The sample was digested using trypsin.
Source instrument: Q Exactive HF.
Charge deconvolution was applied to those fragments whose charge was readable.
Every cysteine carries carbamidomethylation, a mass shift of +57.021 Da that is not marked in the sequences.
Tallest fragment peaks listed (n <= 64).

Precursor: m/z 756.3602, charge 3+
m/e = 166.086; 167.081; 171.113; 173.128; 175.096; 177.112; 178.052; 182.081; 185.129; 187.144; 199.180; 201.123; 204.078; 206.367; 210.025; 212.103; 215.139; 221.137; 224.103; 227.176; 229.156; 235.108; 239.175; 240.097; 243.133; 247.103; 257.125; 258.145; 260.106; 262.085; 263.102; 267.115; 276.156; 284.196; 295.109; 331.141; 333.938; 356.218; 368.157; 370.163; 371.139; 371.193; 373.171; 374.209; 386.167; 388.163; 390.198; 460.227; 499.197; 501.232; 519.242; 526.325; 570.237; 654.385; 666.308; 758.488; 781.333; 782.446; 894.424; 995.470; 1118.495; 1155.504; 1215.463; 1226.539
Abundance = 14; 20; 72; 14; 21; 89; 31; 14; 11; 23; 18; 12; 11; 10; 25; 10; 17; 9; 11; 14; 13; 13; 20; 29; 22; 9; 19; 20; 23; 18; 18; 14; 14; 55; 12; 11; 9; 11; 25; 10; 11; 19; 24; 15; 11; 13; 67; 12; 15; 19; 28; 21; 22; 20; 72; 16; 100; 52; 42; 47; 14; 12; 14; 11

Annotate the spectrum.
781.333 (y6), 666.308 (y5), 171.113 (b2), 390.198 (y3), 284.196 (b3), 782.446 (b7), 995.470 (y8), 894.424 (y7), 519.242 (y4), 368.157 (int. EQQ-H2O), 373.171 (y3-NH3), 187.144 (int. TL-CO), 260.106 (int. QM), 243.133 (int. LE), 526.325 (b5), 654.385 (b6), 258.145 (y2-H2O), 501.232 (y4-H2O), 257.125 (int. QQ), 371.193 (int. LEQ), 262.085 (int. CT), 199.180 (int. LL-CO), 263.102 (int. DF), 215.139 (int. TL), 227.176 (int. LL), 276.156 (y2), 388.163 (int. QQM), 235.108 (int. DF-CO), 1155.504 (y9), 1226.539 (y10), 386.167 (int. EQQ), 185.129 (int. AL), 356.218 (int. LLE)

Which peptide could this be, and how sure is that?
#1 VALLEQQMQACTLDFENEK [very high]